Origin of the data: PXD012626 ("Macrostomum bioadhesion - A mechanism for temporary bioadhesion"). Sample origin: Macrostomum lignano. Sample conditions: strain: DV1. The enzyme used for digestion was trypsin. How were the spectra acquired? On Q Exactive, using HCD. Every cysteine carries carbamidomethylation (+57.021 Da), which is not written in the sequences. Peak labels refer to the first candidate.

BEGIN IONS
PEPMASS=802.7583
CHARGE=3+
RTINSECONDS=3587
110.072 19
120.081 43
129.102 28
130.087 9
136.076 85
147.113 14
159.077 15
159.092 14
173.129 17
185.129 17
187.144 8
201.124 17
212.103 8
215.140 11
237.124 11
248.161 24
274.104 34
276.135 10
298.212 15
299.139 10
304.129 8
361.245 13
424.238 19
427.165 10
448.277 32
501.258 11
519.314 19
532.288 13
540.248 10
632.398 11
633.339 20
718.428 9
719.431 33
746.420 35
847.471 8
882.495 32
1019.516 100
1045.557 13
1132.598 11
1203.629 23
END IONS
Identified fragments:
| m/z | ion |
|---|---|
| 120.081 | Imm-F |
| 129.102 | y1-H2O |
| 130.087 | y1-NH3 |
| 136.076 | Imm-Y |
| 147.113 | y1 |
| 159.077 | int TG |
| 173.129 | int SL-CO |
| 185.129 | int LA |
| 187.144 | int TL-CO |
| 201.124 | int SL |
| 215.140 | int TL |
| 248.161 | y2 |
| 274.104 | int TGD |
| 361.245 | y3 |
| 424.238 | b7(2+) |
| 448.277 | y4 |
| 501.258 | b9-H2O(2+) |
| 519.314 | y5 |
| 532.288 | b4 |
| 632.398 | y6 |
| 633.339 | b5 |
| 718.428 | a6 |
| 719.431 | y7 |
| 746.420 | b6 |
| 847.471 | b7 |
| 882.495 | y8 |
| 1019.516 | b9 |
| 1045.557 | y9 |
| 1132.598 | b10 |
| 1203.629 | b11 |
Peptide matches:
1. RVFETLTGDLAGTYYSLASLTK [0.99]
Mods: none
Mass error: +2.2 ppm
Matched intensity: 86%
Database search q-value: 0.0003